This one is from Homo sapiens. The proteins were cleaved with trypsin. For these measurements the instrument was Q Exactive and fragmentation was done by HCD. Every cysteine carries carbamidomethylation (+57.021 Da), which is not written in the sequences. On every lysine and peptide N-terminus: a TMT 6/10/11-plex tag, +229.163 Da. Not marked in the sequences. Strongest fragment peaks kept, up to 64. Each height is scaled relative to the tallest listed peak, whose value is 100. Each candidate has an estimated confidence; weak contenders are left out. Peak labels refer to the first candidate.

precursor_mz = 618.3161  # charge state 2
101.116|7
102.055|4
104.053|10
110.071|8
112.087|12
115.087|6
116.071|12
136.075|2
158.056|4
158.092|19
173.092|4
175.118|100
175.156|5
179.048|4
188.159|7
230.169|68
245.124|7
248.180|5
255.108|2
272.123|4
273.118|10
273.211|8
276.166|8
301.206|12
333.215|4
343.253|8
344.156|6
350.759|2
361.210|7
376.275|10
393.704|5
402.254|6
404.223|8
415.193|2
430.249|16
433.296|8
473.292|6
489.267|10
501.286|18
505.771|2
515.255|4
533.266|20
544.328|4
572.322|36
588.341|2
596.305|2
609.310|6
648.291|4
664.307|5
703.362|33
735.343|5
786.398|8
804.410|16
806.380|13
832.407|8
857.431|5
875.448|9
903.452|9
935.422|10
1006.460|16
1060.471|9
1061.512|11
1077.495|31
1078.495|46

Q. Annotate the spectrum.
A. y1 175.118 | y5 533.266 | y6 664.307 | y7 735.343 | y8 806.380 | y9 935.422 | b1 301.206 | b2 430.249 | b3 501.286 | b4 572.322 | b5 703.362 | b6 804.410 | b7 875.448 | b9 1061.512 | y1-17 158.092 | y2-17 273.118 | y3-17 344.156 | y4-17 415.193 | y5-18 515.255 | b6-18 786.398 | b7-18 857.431 | a1 273.211 | a2 402.254 | a3 473.292 | a4 544.328 | prec-18(2+) 609.310 | int TA 173.092 | int EAA 272.123 | immonium E 102.055 | immonium M 104.053 | immonium R-17 112.087 | cleaved tag 230.169

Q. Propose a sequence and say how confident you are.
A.
* AEAAMTAADR - 99%

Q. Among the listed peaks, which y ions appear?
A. y1, y5, y6, y7, y8 and y9.

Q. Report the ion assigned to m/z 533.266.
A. The peak at m/z 533.266 comes from y5, that is, the last 5 residues (TAADR), charge 1+.

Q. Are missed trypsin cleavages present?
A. Zero missed sites.

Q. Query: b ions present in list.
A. b1, b2, b3, b4, b5, b6, b7 and b9.